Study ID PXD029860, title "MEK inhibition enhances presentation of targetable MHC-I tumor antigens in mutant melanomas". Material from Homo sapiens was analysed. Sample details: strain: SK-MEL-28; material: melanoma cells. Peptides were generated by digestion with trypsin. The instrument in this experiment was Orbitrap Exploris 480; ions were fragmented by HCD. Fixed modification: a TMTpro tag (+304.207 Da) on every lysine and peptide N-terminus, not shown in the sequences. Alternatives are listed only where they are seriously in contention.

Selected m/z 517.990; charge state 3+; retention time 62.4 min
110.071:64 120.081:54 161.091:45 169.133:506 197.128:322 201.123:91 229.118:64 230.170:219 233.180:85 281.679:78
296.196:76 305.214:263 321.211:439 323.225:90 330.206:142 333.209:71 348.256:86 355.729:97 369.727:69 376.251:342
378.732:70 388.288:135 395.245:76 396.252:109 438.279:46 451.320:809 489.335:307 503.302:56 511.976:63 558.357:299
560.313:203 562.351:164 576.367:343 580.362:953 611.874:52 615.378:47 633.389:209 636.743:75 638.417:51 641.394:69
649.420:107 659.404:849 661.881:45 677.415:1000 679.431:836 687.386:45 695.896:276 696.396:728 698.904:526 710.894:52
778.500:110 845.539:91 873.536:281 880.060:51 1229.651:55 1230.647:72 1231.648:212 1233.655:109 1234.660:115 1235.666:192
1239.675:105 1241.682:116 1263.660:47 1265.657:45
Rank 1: ALSTPVVEK [confident]
Modified residues: only the fixed ones
Calculated mass: 1550.9529 Da
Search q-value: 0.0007
Taxon: Homo sapiens
Order taken from the database: none
Interpreted peaks: b4 677.415, y2 580.362, b4-H2O 659.404, y3 679.431, y1 451.320, internal PV-CO 169.133, b3 576.367, b1 376.251, internal PV 197.128, b2 489.335, b3-H2O 558.357, b6 873.536, tag ion 305.214, y2-H2O 562.351, y4 778.500, a4 649.420, a6 845.539, internal LS 201.123, a1 348.256, y2-H2O 2+ 281.679, internal PVV 296.196, internal VE 229.118, y5 2+ 438.279